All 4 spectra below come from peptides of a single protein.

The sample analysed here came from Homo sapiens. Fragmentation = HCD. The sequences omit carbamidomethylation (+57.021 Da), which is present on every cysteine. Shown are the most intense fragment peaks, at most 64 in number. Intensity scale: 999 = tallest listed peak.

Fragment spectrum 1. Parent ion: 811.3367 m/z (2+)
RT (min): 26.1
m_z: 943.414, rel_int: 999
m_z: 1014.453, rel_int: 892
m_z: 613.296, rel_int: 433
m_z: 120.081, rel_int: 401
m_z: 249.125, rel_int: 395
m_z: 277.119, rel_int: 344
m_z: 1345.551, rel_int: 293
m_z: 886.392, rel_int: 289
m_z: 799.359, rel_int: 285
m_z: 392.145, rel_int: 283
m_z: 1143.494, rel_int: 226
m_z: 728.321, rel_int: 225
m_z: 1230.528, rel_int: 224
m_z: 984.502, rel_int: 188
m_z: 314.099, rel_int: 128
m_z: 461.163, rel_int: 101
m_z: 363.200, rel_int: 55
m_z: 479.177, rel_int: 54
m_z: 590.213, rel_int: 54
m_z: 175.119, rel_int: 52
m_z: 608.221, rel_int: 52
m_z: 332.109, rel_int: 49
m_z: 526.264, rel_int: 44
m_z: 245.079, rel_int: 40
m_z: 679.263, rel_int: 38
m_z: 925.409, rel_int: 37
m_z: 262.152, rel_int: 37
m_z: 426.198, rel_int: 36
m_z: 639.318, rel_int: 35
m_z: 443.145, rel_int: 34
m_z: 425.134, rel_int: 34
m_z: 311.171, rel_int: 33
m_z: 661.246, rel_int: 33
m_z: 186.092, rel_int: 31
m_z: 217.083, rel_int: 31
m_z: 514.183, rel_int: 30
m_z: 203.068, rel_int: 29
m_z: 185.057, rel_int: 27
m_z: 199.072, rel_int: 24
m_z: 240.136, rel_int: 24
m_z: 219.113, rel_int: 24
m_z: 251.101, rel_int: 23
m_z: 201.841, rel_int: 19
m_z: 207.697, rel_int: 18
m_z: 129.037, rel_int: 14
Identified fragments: 175.12 = y1 | 262.15 = y2 | 363.20 = y3 | 526.26 = y4 | 613.30 = y5 | 728.32 = y6 | 799.36 = y7 | 886.39 = y8 | 943.41 = y9 | 1014.45 = y10 | 1143.49 = y11 | 1230.53 = y12 | 1345.55 = y13 | 277.12 = b2 | 392.15 = b3 | 479.18 = b4 | 608.22 = b5 | 679.26 = b6 | 925.41 = y9-H2O | 461.16 = b4-H2O | 590.21 = b5-H2O | 661.25 = b6-H2O | 249.13 = a2 | 185.06 = int DS-H2O | 199.07 = int SE-H2O | 203.07 = int DS | 217.08 = int SE | 245.08 = int ED | 251.10 = int SY | 314.10 = int EDS-H2O | 332.11 = int EDS | 120.08 = F immonium
Leading candidate: FEDSEAGSADSYTSR
Confidence in the match: 99%

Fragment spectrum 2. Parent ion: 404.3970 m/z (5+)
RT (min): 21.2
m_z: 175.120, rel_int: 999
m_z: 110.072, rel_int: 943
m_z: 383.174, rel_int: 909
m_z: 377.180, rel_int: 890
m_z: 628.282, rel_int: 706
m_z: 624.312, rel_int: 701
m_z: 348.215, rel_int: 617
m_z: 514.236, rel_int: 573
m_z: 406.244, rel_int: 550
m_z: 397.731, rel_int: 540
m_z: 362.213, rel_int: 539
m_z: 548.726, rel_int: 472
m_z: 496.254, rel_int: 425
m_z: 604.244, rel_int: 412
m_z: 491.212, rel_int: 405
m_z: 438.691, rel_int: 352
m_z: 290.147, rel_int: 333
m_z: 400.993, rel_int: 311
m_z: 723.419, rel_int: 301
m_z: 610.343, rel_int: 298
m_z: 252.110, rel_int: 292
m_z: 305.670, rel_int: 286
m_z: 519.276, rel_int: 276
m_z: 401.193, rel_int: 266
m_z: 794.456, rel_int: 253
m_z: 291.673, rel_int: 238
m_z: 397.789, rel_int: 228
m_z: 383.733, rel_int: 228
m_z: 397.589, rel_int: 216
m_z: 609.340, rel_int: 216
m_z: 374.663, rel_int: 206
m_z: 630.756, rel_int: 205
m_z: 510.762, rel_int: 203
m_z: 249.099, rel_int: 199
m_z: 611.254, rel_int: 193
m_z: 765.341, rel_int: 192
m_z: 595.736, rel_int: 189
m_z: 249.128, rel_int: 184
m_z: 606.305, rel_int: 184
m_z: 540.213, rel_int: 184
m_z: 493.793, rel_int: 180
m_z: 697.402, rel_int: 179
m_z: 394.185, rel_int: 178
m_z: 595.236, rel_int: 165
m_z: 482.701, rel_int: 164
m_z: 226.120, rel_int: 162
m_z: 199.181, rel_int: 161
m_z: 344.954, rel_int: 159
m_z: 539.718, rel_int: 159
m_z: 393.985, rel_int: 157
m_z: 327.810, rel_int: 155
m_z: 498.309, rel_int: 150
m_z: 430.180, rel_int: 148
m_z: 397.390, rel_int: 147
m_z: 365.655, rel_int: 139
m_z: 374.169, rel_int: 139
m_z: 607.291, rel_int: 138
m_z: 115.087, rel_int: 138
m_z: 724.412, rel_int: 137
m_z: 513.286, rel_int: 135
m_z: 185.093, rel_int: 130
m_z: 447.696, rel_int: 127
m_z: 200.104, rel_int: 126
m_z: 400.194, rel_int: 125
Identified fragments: 175.12 = y1 | 290.15 = y2 | 377.18 = y3 | 514.24 = y4 | 628.28 = y5 | 765.34 = y6 | 383.17 = y6++ | 447.70 = y7++ | 491.21 = y8++ | 327.81 = y8+++ | 548.73 = y9++ | 226.12 = b2 | 249.13 = b4++ | 305.67 = b5++ | 723.42 = b6 | 362.21 = b6++ | 794.46 = b7 | 397.73 = b7++ | 519.28 = b9++ | 611.25 = y5-NH3 | 374.17 = y6-H2O++ | 374.66 = y6-NH3++ | 438.69 = y7-H2O++ | 482.70 = y8-NH3++ | 539.72 = y9-H2O++ | 540.21 = y9-NH3++ | 604.24 = y10-NH3++ | 510.76 = b9-NH3++ | 400.99 = p-NH3^5 | 200.10 = int AQ | 252.11 = int HN | 400.19 = int QDR | 498.31 = int DRLL | 110.07 = H immonium | 401.19 = p-NH3^5 iso1
Leading candidate: PQDRLLAQDSEHNHSDR
Confidence in the match: 99%

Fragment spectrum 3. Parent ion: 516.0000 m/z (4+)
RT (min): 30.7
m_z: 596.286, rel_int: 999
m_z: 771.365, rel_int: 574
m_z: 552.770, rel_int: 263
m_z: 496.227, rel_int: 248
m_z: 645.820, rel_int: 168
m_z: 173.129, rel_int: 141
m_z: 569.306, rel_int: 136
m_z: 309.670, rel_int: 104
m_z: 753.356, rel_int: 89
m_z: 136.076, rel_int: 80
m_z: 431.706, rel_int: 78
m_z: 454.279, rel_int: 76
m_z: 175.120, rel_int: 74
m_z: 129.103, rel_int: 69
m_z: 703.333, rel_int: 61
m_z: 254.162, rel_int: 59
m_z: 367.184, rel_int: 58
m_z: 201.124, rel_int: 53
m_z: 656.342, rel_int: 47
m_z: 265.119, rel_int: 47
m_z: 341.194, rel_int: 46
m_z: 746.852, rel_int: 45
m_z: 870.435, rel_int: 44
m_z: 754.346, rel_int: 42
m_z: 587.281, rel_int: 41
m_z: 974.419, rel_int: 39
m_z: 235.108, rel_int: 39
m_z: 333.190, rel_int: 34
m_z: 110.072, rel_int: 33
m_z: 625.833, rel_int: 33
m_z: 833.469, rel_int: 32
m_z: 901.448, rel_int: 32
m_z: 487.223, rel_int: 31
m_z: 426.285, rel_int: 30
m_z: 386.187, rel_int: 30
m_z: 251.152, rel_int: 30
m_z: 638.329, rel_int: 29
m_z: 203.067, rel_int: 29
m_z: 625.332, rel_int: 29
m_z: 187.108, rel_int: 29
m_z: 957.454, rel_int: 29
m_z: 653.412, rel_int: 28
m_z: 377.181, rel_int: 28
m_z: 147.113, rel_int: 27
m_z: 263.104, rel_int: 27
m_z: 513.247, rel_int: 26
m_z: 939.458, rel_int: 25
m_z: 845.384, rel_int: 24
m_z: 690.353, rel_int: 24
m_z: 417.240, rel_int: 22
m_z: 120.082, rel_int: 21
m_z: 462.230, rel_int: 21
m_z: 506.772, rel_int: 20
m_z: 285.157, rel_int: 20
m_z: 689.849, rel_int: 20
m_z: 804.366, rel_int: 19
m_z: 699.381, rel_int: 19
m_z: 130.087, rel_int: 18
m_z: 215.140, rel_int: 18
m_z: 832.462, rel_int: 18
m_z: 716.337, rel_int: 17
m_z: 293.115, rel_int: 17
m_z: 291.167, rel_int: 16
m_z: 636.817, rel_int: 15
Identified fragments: 175.12 = y1 | 333.19 = y3 | 462.23 = y4 | 309.67 = y5++ | 367.18 = y6++ | 431.71 = y7++ | 496.23 = y8++ | 552.77 = y9++ | 596.29 = y10++ | 645.82 = y11++ | 703.33 = y12++ | 746.85 = y13++ | 804.37 = y14++ | 254.16 = b2 | 341.19 = b3 | 454.28 = b4 | 569.31 = b5 | 285.16 = b5++ | 656.34 = b6 | 771.37 = b7 | 386.19 = b7++ | 870.44 = b8 | 716.34 = y6-NH3 | 845.38 = y7-NH3 | 974.42 = y8-NH3 | 487.22 = y8-H2O++ | 587.28 = y10-H2O++ | 636.82 = y11-H2O++ | 638.33 = b6-H2O | 753.36 = b7-H2O | 754.35 = b7-NH3 | 377.18 = b7-H2O++ | 939.46 = b9-H2O | 426.29 = a4 | 173.13 = int SL-CO | 187.11 = int VS | 201.12 = int SL | 203.07 = int DS
Leading candidate: RPSLDSDVSLEEDRESAR
Confidence in the match: 90%

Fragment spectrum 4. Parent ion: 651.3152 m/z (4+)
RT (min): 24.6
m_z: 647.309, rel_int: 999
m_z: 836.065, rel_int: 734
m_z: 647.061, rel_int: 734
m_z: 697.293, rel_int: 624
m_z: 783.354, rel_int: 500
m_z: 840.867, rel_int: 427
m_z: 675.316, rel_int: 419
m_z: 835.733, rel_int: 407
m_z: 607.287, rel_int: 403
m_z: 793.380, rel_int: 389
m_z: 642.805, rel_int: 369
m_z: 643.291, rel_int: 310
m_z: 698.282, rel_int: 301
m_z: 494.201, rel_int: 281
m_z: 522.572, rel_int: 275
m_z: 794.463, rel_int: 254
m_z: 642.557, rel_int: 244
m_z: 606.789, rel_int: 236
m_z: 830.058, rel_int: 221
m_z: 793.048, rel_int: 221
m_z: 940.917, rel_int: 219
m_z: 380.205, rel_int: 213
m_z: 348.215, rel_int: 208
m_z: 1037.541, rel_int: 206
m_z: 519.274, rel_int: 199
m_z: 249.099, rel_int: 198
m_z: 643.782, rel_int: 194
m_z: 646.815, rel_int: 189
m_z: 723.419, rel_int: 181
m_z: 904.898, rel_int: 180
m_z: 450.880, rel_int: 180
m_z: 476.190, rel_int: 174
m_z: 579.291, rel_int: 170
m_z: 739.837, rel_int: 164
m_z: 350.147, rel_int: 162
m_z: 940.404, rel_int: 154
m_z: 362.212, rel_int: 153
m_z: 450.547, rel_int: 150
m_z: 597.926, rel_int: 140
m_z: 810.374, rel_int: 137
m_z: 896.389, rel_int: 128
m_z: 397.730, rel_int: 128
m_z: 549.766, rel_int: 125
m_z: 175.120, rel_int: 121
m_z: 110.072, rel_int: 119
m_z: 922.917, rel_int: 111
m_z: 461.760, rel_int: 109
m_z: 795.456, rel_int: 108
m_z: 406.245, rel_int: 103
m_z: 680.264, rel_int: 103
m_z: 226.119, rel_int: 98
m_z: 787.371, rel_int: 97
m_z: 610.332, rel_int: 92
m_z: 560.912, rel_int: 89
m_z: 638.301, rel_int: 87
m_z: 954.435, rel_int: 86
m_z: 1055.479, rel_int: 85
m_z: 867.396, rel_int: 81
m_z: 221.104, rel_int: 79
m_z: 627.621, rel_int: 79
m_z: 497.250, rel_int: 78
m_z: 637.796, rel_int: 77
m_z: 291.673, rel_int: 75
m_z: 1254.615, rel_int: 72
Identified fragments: 175.12 = y1 | 380.21 = y5++ | 549.77 = y8++ | 606.79 = y9++ | 675.32 = y10++ | 450.55 = y10+++ | 739.84 = y11++ | 783.35 = y12++ | 522.57 = y12+++ | 840.87 = y13++ | 560.91 = y13+++ | 904.90 = y14++ | 793.05 = y19+++ | 835.73 = y20+++ | 226.12 = b2 | 497.25 = b4 | 610.33 = b5 | 723.42 = b6 | 362.21 = b6++ | 397.73 = b7++ | 461.76 = b8++ | 1037.54 = b9 | 519.27 = b9++ | 896.39 = y14-NH3++ | 646.82 = p-H2O++++ | 647.06 = p-NH3++++ | 110.07 = H immonium | 450.88 = y10+++ iso1 | 647.31 = p-NH3++++ iso1 | 793.38 = y19+++ iso1 | 836.07 = y20+++ iso1
Leading candidate: PQDRLLAQDSEHNHSDRNWQR
Confidence in the match: 99%

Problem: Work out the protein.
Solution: Voltage-dependent L-type calcium channel subunit beta-3 (CACNB3, P54284).

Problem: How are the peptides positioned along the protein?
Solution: FEDSEAGSADSYTSR (10-24), RPSLDSDVSLEEDRESAR (24-41), PQDRLLAQDSEHNHSDR (455-471), PQDRLLAQDSEHNHSDRNWQR (455-475).

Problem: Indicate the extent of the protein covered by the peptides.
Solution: They account for 53 of the protein's 484 residues (11%).